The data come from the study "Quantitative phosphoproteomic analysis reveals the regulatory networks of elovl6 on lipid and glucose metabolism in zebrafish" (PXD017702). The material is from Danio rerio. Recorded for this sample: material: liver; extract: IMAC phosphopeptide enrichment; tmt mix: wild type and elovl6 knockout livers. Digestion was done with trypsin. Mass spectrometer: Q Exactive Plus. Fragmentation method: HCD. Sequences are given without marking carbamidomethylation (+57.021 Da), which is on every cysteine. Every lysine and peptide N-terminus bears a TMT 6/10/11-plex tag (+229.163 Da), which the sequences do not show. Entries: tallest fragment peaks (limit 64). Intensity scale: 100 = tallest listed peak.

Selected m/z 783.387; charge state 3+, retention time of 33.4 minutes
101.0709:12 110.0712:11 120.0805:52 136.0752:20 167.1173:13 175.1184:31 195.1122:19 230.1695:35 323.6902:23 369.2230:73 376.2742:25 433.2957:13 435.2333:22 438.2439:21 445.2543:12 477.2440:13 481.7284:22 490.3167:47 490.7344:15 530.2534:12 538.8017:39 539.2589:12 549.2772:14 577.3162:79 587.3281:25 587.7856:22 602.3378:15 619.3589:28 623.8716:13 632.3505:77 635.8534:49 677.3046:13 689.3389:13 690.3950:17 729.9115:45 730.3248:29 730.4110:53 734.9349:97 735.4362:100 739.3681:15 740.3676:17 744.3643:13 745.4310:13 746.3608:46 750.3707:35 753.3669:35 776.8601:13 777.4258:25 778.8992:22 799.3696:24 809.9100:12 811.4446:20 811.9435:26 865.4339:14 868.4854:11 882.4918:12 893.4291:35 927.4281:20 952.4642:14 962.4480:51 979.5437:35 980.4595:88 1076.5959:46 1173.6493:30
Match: NSNSGGFSPPPPHIPPS(+79.97)PPR
ID confidence: 99%
Molecular formula: C99[13C]4H156N28[15N]O32P
Explained intensity: 54%
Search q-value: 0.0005
From protein: Phosphatase and actin regulator 4 (phactr4a, A0AB13A991)
Order not shown by the fragments: N1-G5, P15-S17
Identified fragments: b8 (980.4595), y6-98 (632.3505), y3 (369.2230), immonium F (120.0805), b8-18 (962.4480), y12-98^2 (635.8534), y10-98 (1076.5959), b6 (746.3608), y10-98^2 (538.8017), b13^2 (753.3669), intact tag (230.1695), y9-98 (979.5437), b7 (893.4291), y1 (175.1184), y11-98 (1173.6493), y6 (730.3248), y11-98^2 (587.3281), y8-18^2 (481.7284), y10^2 (587.7856), y4-98 (438.2439), internal PP (195.1122), y8^2 (490.7344), a7 (865.4339), a8 (952.4642), internal PP-28 (167.1173), y7-98 (745.4310), b13-18^2 (744.3643), b5 (689.3389), internal PPHI (445.2543), y9-18^2 (530.2534), b14^2 (809.9100), y9^2 (539.2589), y8-98 (882.4918), immonium H (110.0712)